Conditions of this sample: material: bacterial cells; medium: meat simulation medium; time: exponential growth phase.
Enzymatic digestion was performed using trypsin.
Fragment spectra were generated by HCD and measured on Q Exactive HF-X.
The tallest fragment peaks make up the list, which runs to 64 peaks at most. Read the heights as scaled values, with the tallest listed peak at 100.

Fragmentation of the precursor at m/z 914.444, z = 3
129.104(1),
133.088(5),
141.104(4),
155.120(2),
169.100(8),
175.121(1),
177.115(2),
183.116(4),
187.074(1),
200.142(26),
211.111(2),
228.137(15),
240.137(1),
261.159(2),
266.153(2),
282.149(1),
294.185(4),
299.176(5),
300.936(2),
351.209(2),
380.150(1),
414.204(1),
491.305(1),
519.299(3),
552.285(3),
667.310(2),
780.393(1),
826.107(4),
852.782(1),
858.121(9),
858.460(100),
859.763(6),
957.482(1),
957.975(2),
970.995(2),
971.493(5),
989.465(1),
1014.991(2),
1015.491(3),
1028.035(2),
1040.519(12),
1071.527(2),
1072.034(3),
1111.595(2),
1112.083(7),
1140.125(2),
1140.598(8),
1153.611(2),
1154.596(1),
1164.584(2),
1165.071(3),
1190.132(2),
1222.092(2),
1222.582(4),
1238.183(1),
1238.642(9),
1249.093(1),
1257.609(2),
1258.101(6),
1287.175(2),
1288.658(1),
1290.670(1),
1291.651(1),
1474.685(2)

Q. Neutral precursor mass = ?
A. 2740.310 Da, where the mass equals 3 times (m/z − 1.00728).

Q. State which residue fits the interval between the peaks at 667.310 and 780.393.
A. Gap of 113.083 observed, consistent with residue mass 113.084 for leucine or isoleucine (L/I).

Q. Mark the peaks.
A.
129.104 y1-H2O
200.142 a2
211.111 b2-NH3
228.137 b2
261.159 y2
282.149 b3-NH3
299.176 b3
414.204 b4
552.285 y4
667.310 y5
780.393 y6
957.482 y15^2
1014.991 y16^2
1015.491 y16^2 13C
1040.519 y8
1071.527 y17^2
1072.034 y17^2 13C
1153.611 y9
1222.092 y20^2
1249.093 y21-NH3^2
1257.609 y21^2
1258.101 y21^2 13C
1290.670 y10

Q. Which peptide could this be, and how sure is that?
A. NLADGELDANYFQHIPYLDQYNK (prob. 0.99)

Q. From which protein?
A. Lipoprotein (metQ, A0A1D2LEG8, Brochothrix thermosphacta), residues 73 to 95.

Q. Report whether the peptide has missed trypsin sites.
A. None present.

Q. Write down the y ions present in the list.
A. y2, y4, y5, y6, y8, y9, y10, y15, y16, y17, y20 and y21.

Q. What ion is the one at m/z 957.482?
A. The signal at m/z 957.482 is annotated y15^2: the last 15 residues (ANYFQHIPYLDQYNK), charge 2+.